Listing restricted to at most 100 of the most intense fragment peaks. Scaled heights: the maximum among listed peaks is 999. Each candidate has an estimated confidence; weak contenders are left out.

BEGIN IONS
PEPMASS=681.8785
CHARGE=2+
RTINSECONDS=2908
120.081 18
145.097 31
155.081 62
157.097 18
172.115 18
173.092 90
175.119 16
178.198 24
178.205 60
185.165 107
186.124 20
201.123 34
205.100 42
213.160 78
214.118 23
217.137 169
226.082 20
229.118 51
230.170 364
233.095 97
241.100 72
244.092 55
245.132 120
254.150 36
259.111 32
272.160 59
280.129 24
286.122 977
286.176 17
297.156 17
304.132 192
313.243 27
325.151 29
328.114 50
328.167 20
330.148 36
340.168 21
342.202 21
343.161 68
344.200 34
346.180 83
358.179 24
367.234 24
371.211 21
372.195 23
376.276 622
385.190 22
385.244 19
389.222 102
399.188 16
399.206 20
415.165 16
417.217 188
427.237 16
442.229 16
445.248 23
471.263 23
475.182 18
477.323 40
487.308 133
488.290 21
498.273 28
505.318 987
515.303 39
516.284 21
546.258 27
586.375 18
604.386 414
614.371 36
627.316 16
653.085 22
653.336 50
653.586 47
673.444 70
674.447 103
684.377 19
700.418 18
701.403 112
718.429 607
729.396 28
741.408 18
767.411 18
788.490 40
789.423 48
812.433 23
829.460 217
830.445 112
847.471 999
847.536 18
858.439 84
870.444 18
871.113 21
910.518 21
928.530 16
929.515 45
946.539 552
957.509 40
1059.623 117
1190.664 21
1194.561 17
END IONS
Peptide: ATMLVENVEK[+229.1629] - high
Error: -0.2 ppm; Matched intensity: 84%; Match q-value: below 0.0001; Protein match: Long-chain-fatty-acid--CoA ligase 5 (Acsl5, Q8JZR0); Taxon: Mus musculus; Order taken from the database: A1-T2
Assigned peaks: 847.471: y5, 505.318: y2, 286.122: b3-H2O, 376.276: y1, 718.429: y4, 946.539: y6, 604.386: y3, 230.170: whole tag, 829.460: y5-H2O, 304.132: b3, 417.217: b4, 217.137: int ML-CO, 487.308: y2-H2O, 245.132: int ML, 1059.623: y7, 830.445: y5-NH3, 701.403: y4-NH3, 185.165: int LV-CO, 389.222: a4, 233.095: int TM, 173.092: b2, 858.439: b8, 346.180: int TML, 213.160: int LV, 343.161: int VEN, 155.081: b2-H2O, 244.092: int EN, 229.118: int VE, 929.515: y6-NH3, 205.100: int TM-CO, 344.200: int MLV, 201.123: int VE-CO, 145.097: a2, 325.151: int VEN-H2O, 498.273: b5-H2O, 214.118: int NV, 445.248: int TMLV, 516.284: b5, 342.202: int LVE, 488.290: y2-NH3, 1190.664: y8, 186.124: int NV-CO, 399.206: b4-H2O, 328.167: int TML-H2O, 226.082: int EN-H2O, 700.418: y4-H2O, 586.375: y3-H2O, 442.229: int VENV, 928.530: y6-H2O, 627.316: b6-H2O

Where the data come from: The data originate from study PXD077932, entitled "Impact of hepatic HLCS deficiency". This one is from Mus musculus. Recorded for this sample: run type: fraction series; material: liver; genotype: Hlcs floxed; time: 24 h fasted; tmt mix: eGFP-injected control and iCre-injected Hlcs liver knockout; fraction: 22. Digestion was done with trypsin. Spectra from Orbitrap Fusion Lumos, fragmentation method HCD.